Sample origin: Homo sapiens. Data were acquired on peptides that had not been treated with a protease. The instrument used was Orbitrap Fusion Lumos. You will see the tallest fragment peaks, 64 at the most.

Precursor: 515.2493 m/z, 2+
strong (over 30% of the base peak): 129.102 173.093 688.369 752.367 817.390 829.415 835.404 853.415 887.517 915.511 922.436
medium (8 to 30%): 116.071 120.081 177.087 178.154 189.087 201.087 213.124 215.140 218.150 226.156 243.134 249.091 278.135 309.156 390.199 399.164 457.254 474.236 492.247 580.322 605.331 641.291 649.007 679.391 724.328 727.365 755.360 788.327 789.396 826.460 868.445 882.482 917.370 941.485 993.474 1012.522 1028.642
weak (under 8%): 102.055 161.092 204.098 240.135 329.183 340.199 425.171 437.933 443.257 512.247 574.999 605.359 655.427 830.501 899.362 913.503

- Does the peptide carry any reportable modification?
  Yes, report oxidation on M6.

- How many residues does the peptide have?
  The peptide is 9 residues long.

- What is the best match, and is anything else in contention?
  {"AEKYIM(ox)TSA": "firm"}

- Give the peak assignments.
  752.367 is b6; 835.404 is b7-H2O; 688.369 is b6-CH4SO; 829.415 is y7; 922.436 is b8-H2O; 853.415 is b7; 173.093 is a2; 605.331 is b5; 201.087 is b2; 177.087 is y2; 492.247 is b4; 278.135 is y3; 474.236 is b4-H2O; 102.055 is E immonium; 329.183 is b3; 425.171 is y4

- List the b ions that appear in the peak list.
  b2, b3, b4, b5, b6 and b7.

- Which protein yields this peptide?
  Intraflagellar transport protein 88 homolog (IFT88, Q13099), residues 375 to 383.

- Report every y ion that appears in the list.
  y2, y3, y4 and y7.

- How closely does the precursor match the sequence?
  Theory gives m/z 515.2497; the error is then -0.8 ppm.